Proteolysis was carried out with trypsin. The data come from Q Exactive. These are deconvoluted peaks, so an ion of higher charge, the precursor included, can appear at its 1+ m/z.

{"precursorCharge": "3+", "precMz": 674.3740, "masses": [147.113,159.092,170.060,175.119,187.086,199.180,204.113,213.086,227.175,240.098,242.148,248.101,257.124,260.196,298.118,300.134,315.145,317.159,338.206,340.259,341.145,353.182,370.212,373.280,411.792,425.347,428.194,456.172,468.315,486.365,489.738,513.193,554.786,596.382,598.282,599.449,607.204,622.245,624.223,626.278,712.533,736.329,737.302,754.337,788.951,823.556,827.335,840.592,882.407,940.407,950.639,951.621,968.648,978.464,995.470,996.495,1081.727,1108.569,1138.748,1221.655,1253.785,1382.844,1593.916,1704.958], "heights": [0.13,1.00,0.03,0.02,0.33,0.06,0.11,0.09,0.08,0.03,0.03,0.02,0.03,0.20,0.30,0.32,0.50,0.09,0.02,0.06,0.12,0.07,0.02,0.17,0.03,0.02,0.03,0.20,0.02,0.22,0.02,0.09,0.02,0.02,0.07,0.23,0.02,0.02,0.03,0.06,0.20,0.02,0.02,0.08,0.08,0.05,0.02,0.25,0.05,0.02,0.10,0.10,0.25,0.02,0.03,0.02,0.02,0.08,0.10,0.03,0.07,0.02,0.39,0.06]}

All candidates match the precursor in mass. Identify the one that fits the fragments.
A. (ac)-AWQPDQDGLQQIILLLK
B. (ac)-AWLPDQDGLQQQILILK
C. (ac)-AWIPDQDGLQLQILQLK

Candidate A. Totals of matched b and y ions: 14 for A, 6 for B and 3 for C.

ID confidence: almost certain
Explained peaks:
147.113 y1
159.092 W immonium
199.180 int II-CO
213.086 int PD
227.175 int II
242.148 int LQ
257.124 int QQ
260.196 y2
300.134 b2
315.145 int WQ
340.259 int IIL
341.145 int QPD
373.280 y3
428.194 b3
456.172 int PDQD
468.315 int QIIL
486.365 y4
513.193 int PDQDG
599.449 y5
626.278 int PDQDGL
712.533 y6
788.951 y14-NH3++
823.556 y7-NH3
840.592 y7
951.621 y8-NH3
968.648 y8
1081.727 y9
1138.748 y10
1253.785 y11
1593.916 y14
1704.958 y15-NH3